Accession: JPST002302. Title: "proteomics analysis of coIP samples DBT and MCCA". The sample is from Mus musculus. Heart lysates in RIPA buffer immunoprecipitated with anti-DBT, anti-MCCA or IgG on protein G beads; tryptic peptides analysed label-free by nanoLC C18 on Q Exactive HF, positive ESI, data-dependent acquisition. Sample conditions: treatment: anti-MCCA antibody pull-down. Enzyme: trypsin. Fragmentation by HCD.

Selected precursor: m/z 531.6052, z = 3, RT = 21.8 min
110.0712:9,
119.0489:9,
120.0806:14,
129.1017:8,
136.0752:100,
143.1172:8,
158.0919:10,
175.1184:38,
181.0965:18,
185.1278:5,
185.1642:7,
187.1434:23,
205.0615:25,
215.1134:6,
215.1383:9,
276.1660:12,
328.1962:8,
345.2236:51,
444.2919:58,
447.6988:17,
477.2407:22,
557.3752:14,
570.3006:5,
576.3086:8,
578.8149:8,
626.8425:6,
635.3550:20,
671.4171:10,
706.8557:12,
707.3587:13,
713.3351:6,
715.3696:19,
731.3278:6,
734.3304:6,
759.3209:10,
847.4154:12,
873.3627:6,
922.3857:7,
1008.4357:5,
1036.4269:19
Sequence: YC[Carbamidomethyl]LH[Carbamidomethyl]QYNIVGLR (fair)
Fragment annotation:
110.0712:9 [H immonium],
119.0489:9 [?],
120.0806:14 [?],
129.1017:8 [?],
136.0752:100 [Y immonium],
143.1172:8 [?],
158.0919:10 [y(1)-NH3],
175.1184:38 [y(1)],
181.0965:18 [?],
185.1278:5 [?],
185.1642:7 [?],
187.1434:23 [?],
205.0615:25 [?],
215.1134:6 [?],
215.1383:9 [?],
276.1660:12 [?],
328.1962:8 [y(3)-NH3],
345.2236:51 [y(3)],
444.2919:58 [y(4)],
447.6988:17 [?],
477.2407:22 [?],
557.3752:14 [y(5)],
570.3006:5 [y(9)-NH3++],
576.3086:8 [?],
578.8149:8 [y(9)++],
626.8425:6 [y(10)-NH3++],
635.3550:20 [y(10)++],
671.4171:10 [y(6)],
706.8557:12 [y(11)-NH3++],
707.3587:13 [y(11)-NH3++ M+1],
713.3351:6 [?],
715.3696:19 [y(11)++],
731.3278:6 [a(5)],
734.3304:6 [?],
759.3209:10 [b(5)],
847.4154:12 [?],
873.3627:6 [?],
922.3857:7 [b(6)],
1008.4357:5 [a(7)],
1036.4269:19 [b(7)]